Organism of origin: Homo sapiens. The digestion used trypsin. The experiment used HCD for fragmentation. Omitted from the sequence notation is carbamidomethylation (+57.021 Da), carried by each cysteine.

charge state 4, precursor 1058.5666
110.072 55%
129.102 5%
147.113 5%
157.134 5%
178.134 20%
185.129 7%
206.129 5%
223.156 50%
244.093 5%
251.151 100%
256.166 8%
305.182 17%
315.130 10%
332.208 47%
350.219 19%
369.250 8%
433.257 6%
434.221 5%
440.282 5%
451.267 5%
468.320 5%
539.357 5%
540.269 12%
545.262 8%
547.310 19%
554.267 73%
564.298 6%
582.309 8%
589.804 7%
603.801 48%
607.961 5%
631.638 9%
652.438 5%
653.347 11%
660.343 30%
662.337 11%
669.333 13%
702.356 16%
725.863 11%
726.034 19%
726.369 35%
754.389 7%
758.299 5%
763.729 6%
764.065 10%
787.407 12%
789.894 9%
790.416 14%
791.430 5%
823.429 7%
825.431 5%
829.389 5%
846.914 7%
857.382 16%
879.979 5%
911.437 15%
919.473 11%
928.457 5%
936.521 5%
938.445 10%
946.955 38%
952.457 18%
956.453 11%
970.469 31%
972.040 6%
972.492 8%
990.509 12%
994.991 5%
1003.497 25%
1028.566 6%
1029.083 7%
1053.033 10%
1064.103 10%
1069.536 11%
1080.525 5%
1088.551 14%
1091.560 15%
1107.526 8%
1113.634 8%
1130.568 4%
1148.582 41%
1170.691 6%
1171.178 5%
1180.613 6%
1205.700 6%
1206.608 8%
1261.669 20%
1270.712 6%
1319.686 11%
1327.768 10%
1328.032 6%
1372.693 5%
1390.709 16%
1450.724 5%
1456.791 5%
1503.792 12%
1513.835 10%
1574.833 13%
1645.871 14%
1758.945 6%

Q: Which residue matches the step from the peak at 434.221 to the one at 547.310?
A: The match is leucine or isoleucine (L/I): gap 113.089, residue mass 113.084.

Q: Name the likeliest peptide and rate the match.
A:
  HLVTMATSEHVIMQNEALVALALIAALELGTAEKDLESAK [99%]

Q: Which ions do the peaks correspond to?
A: 110.072: imm. H; 129.102: y1-H2O; 147.113: y1; 157.134: internal AL-CO; 185.129: internal AL; 223.156: a2; 244.093: internal NE; 251.151: b2; 256.166: internal ALA; 305.182: y3; 315.130: internal NEA; 332.208: b3-H2O; 350.219: b3; 369.250: internal ALAL; 433.257: b4-H2O; 434.221: y4; 451.267: b4; 545.262: b10-H2O++; 547.310: y5; 554.267: b10++; 564.298: b5-H2O; 582.309: b5; 603.801: b11++; 607.961: b16+++; 631.638: b17+++; 653.347: b6; 660.343: b12++; 662.337: y6; 669.333: b18+++; 702.356: b19+++; 725.863: b13++; 726.034: b20+++; 726.369: b20+++ M+1; 754.389: b7; 763.729: b21+++; 764.065: b21+++ M+1; 787.407: b22+++; 789.894: b14++; 823.429: y16++; 846.914: b15++; 879.979: y17++; 911.437: b16++; 919.473: y8; 936.521: y18++; 938.445: b17-NH3++; 946.955: b17++; 952.457: b9-H2O; 970.469: b9; 972.040: y19++; 972.492: y9-H2O; 990.509: y9; 994.991: b18-NH3++; 1003.497: b18++; 1053.033: b19++; 1064.103: y21++; 1088.551: b20++; 1091.560: y10; 1107.526: b10; 1113.634: y22++; 1130.568: y11-H2O; 1148.582: y11; 1180.613: b22++; 1205.700: y24++; 1261.669: y12; 1319.686: b12; 1372.693: y13-H2O; 1390.709: y13; 1450.724: b13; 1456.791: y28++; 1503.792: y14; 1574.833: y15; 1645.871: y16; 1758.945: y17

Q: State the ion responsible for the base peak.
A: Ion: b2. m/z: 251.151. Corresponds to the first 2 residues (HL), charge 1+.

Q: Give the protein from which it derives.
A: Rap1 GTPase-GDP dissociation stimulator 1 (RAP1GDS1, P52306), residues 494 to 533.

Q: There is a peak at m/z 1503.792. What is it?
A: The annotation at m/z 1503.792 is y14, which stands for the last 14 residues (LELGTAEKDLESAK), charge 1+.

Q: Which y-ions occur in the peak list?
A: y1, y3, y4, y5, y6, y8, y9, y10, y11, y12, y13, y14, y15, y16, y17, y18, y19, y21, y22, y24 and y28.